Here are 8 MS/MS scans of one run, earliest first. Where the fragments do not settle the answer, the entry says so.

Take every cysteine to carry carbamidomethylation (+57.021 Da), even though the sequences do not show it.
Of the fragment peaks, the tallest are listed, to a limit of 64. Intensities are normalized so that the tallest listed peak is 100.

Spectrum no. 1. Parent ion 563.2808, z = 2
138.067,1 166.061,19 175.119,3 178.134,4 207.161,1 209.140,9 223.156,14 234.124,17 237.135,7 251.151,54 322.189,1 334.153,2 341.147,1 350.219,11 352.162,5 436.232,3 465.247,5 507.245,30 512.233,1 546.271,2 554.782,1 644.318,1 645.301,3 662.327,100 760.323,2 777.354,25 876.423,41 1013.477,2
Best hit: unidentified
Precursor neutral mass: 1124.547 Da
Some peaks fit a peptide that may have been co-isolated: LHVDPENFR, charge 2, m/z 563.79; its peaks: y1 175.119, b2 251.151, y2 322.189, b3 350.219, y3 436.232, b4 465.247, y5 662.327, y6 777.354, y7 876.423, y8 1013.477

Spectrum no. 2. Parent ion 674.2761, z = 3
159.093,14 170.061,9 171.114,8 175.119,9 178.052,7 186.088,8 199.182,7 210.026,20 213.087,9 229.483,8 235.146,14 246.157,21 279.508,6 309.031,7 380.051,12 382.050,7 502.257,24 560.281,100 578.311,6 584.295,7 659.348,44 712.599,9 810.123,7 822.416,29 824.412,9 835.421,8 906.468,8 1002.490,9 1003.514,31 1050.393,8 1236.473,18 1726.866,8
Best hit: none found
Precursor neutral mass: 2019.806 Da

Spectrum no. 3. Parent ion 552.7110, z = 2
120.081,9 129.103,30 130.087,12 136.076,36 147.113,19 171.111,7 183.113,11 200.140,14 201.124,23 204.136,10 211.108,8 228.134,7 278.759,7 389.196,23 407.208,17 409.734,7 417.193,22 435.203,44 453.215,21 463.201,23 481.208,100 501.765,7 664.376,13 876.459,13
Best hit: not identified
Precursor neutral mass: 1103.407 Da

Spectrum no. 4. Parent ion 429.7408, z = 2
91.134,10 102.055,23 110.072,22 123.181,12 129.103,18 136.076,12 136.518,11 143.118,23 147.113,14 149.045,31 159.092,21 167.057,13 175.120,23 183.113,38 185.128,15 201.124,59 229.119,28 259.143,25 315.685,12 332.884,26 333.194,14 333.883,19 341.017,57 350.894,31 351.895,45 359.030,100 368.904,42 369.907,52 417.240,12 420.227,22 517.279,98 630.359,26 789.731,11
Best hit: EVLPSWK
Confidence: 85%
Modifications: none
Precursor mass error: +2.7 ppm
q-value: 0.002
Precursor neutral mass: 857.467 Da
Peak labels:
a1	102.055
y1-H2O	129.103
y1	147.113
imm. W	159.092
a2	201.124
b2	229.119
y4 2+	259.143
y5 2+	315.685
y2	333.194
y3	420.227
y4	517.279
y5	630.359

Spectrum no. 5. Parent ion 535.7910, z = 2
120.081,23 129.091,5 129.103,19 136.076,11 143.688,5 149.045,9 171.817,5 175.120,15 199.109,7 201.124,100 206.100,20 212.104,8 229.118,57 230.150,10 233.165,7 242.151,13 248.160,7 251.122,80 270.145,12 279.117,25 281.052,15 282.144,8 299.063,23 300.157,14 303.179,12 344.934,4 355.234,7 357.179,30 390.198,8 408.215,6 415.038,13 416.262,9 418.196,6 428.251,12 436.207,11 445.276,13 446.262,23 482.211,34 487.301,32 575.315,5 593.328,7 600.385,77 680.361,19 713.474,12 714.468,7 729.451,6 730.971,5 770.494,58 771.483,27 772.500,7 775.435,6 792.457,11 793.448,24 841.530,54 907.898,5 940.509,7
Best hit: unknown
Precursor neutral mass: 1069.567 Da
Some peaks fit a peptide that may have been co-isolated: DLAGIIAIQR, charge 2, m/z 535.32; its peaks: y1 175.120, b2 229.118, b3 300.157, y2 303.179, b4 357.179, y3 416.262, y4 487.301, y5 600.385, y8 841.530

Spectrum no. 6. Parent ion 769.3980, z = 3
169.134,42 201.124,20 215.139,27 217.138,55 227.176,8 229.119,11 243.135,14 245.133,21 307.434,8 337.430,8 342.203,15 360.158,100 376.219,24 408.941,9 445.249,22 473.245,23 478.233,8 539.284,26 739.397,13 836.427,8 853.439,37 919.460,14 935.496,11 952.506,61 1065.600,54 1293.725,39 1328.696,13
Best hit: no reliable match
Precursor neutral mass: 2305.172 Da
Some peaks fit a peptide that may have been co-isolated: LMDIIVNSLYTQK, charge 2, m/z 769.42; its peaks: b2 245.133, b3 360.158, y3 376.219, b4 473.245, y4 539.284, y6 739.397, y7 853.439, y8 952.506, y9 1065.600

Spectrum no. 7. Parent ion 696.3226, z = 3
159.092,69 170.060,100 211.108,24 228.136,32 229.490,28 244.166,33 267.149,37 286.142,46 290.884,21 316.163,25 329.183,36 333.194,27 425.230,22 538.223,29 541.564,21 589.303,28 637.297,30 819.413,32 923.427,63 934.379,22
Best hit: no peptide assigned
Precursor neutral mass: 2085.946 Da

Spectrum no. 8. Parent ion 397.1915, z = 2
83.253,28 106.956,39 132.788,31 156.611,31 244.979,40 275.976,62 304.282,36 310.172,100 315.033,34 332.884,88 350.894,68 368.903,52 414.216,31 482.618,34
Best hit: no reliable match
Precursor neutral mass: 792.368 Da

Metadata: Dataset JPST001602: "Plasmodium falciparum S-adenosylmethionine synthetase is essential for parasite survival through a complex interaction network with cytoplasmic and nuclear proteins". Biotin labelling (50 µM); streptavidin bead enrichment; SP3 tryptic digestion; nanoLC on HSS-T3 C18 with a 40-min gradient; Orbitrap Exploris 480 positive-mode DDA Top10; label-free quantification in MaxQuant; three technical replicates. Experimental condition: organism: Plasmodium falciparum; strain: NF54; extract: streptavidin pull-down of biotinylated proteins; method: nanoLC-MS/MS Orbitrap Exploris 480 DDA positive mode. Digestion enzyme: trypsin. Fragmentation was carried out by HCD.